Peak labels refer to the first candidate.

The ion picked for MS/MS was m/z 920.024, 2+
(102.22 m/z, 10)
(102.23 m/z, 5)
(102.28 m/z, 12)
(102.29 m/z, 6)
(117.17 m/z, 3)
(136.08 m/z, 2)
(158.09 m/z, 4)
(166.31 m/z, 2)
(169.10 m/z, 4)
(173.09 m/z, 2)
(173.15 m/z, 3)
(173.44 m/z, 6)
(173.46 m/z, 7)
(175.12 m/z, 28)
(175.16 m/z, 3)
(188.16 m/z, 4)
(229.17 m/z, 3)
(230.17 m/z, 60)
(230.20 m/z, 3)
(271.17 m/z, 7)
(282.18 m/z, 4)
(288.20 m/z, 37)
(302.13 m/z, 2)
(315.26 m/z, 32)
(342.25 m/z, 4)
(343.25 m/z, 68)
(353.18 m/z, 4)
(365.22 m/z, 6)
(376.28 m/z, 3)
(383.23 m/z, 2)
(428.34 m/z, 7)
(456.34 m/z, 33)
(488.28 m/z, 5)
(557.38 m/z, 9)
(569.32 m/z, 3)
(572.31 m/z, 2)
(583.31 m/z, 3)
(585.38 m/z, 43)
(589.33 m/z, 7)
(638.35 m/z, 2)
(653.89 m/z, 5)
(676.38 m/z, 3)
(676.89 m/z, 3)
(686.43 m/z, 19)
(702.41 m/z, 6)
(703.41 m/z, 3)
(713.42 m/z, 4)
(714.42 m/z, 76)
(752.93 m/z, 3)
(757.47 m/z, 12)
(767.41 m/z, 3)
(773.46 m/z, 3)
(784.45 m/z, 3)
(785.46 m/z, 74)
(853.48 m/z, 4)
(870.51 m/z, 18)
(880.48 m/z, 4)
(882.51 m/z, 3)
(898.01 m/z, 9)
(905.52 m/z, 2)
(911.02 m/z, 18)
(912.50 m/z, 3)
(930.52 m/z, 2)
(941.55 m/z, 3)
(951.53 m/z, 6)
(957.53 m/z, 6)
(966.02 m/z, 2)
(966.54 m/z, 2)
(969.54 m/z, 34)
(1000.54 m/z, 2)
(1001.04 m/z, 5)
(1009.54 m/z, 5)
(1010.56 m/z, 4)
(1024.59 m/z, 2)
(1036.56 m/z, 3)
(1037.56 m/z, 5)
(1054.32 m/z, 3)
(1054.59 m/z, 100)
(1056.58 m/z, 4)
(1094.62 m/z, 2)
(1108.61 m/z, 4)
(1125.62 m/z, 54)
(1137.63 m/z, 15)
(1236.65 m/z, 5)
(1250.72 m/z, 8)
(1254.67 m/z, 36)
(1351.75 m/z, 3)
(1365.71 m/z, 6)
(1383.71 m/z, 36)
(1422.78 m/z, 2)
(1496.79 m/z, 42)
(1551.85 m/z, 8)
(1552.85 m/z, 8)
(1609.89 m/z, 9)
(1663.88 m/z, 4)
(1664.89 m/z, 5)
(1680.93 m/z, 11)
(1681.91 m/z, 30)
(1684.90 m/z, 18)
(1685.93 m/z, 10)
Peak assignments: 175.12 is y1 +R, 288.20 is y2 +L, 488.28 is y4 +AE, 589.33 is y5 +T, 702.41 is y6 +L, 773.46 is y7 +A, 870.51 is y8 +P, 957.53 is y9 +S, 1054.59 is y10 +P, 1125.62 is y11 +A, 1254.67 is y12 +E, 1383.71 is y13 +E, 1496.79 is y14 +L, 343.25 is b1 +(tmt)-L, 456.34 is b2 +L, 585.38 is b3 +E, 714.42 is b4 +E, 785.46 is b5 +A, 882.51 is b6 +P, 969.54 is b7 +S, 1137.63 is b9 +PA, 1250.72 is b10 +L, 1551.85 is b13 +TAE, 158.09 is y1-NH3, 271.17 is y2-NH3, 853.48 is y8-NH3, 1037.56 is y10-NH3, 1236.65 is y12-H2O, 1365.71 is y13-H2O, 951.53 is b7-H2O, 315.26 is a1, 428.34 is a2, 557.38 is a3, 686.43 is a4, 941.55 is a7, 911.02 is precursor-H2O^2, 169.10 is internal AP, 173.09 is internal TA, 282.18 is internal PAL, 302.13 is internal TAE, 353.18 is internal APSP, 383.23 is internal PALT, 583.31 is internal PALTAE, 230.17 is cleaved tag, 1552.85 is b13 iso1
Call: (tmt)-LLEEAPSPALTAELR
Conf.: 99%
Mods: a TMT 6/10/11-plex tag on the N-terminus
Chemical formula: C79[13C]4H140N19[15N]O26
Calculated mass: 1838.0352 Da
Intensity explained: 77%
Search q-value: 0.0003
Precursor neutral mass: 1838.033 Da

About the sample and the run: This sample is of Arabidopsis thaliana origin. Sample details: material: seedling. Cleavage enzyme: trypsin. Instrument: Q Exactive; fragmentation: HCD.